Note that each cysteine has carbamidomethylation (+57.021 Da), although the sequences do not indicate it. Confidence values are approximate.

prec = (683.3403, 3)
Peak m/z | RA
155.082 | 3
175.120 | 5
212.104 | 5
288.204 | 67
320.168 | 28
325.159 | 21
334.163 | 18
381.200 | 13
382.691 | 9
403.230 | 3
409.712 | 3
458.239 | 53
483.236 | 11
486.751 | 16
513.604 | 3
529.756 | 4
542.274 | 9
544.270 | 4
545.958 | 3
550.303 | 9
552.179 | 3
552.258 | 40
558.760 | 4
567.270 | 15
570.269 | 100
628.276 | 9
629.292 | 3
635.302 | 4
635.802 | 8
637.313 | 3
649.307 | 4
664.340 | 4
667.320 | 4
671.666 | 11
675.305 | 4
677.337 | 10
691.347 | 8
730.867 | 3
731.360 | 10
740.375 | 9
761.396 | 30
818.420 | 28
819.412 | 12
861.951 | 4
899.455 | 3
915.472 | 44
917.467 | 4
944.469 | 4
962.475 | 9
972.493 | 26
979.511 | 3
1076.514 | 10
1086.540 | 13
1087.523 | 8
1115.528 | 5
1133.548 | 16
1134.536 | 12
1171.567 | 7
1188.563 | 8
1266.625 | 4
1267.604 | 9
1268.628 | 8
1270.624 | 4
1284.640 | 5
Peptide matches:
- RYYSPPPTNGPGPNFDLR 99%
Precursor mass error: +3.9 ppm; Bond coverage: 15 of 17; Protein match: Decapping and exoribonuclease protein (DXO, O77932); Taxon: Homo sapiens; Precursor neutral mass: 2046.999 Da
Explained peaks: 570.269: b4, 288.204: y2, 458.239: y8(2+), 915.472: y8, 552.258: b4-18, 761.396: y6, 320.168: b2, 818.420: y7, 972.493: y9, 325.159: b5-18(2+), 334.163: b5(2+), 1133.548: b10, 486.751: y9(2+), 567.270: b10(2+), 1086.540: y10, 381.200: y6(2+), 483.236: b3, 731.360: y14-17(2+), 1076.514: b9, 677.337: p-18(3+), 628.276: int. PGPNFD, 382.691: b6(2+), 542.274: a4, 1267.604: y12-17, 550.303: y4, 962.475: b8, 635.802: b12-17(2+), 691.347: y13(2+), 1115.528: b10-18, 175.120: y1, 1284.640: y12, 212.104: int. PN, 664.340: y5, 944.469: b8-18, 667.320: b5, 649.307: b5-18, 1266.625: y12-18, 558.760: b10-17(2+), 635.302: b12-18(2+), 529.756: b9-18(2+), 403.230: y3, 155.082: int. GP, 730.867: y14-18(2+), 409.712: y7(2+)

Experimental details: Sample source (organism): Homo sapiens. Method used for fragmentation: HCD.